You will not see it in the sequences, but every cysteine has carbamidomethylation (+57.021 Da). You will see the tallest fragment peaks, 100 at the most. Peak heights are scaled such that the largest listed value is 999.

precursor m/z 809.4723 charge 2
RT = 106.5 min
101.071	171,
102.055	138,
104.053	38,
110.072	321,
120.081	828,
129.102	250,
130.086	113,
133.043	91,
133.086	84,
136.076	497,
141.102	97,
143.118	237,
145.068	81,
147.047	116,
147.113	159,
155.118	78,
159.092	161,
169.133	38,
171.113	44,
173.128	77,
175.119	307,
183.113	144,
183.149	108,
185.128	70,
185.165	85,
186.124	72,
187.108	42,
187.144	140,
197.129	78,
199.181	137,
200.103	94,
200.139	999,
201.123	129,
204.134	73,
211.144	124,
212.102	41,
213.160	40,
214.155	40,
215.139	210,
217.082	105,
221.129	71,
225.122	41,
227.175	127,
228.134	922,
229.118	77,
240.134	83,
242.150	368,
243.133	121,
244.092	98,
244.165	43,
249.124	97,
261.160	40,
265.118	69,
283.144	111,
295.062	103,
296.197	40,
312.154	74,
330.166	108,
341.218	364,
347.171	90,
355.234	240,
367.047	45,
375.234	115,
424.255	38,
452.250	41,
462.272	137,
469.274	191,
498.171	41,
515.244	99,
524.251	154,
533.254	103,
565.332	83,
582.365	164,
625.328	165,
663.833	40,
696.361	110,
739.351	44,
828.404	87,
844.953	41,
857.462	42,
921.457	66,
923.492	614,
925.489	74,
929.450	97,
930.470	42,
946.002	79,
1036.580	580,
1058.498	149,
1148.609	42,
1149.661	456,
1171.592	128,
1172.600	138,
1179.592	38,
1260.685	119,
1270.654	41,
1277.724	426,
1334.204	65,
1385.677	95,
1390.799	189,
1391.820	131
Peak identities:
immonium Q	101.071
immonium Y	136.076
internal SI-CO	173.128
y1	175.119
internal SI-H2O	183.113
internal II-CO	199.181
a2	200.139
internal SI	201.123
internal IQ-CO	214.155
internal II	227.175
b2	228.134
internal IQ	242.150
b3	341.218
internal IIQ	355.234
y3	375.234
b4-NH3	452.250
y4	462.272
b4	469.274
b5-NH3	565.332
b5	582.365
y5	625.328
y6	696.361
y8	923.492
y9	1036.580
y10	1149.661
y11-NH3	1260.685
y11	1277.724
y12	1390.799
Peptide candidates:
  NIIQLIINAYSSIR	very strong
Elemental formula: C73H124N20O21 | Bond coverage: 10 of 13 | Taxon: Mus musculus | Stretches of unproven order: N1-I2, I7-N8, S12-I13

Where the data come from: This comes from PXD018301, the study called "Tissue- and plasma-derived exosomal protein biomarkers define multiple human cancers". Species in the dataset: Homo sapiens and Mus musculus. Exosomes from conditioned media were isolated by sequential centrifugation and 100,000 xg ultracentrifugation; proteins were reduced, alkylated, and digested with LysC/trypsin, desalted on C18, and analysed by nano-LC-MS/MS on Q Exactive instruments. The digesting enzyme was trypsin. Which fragmentation method? HCD.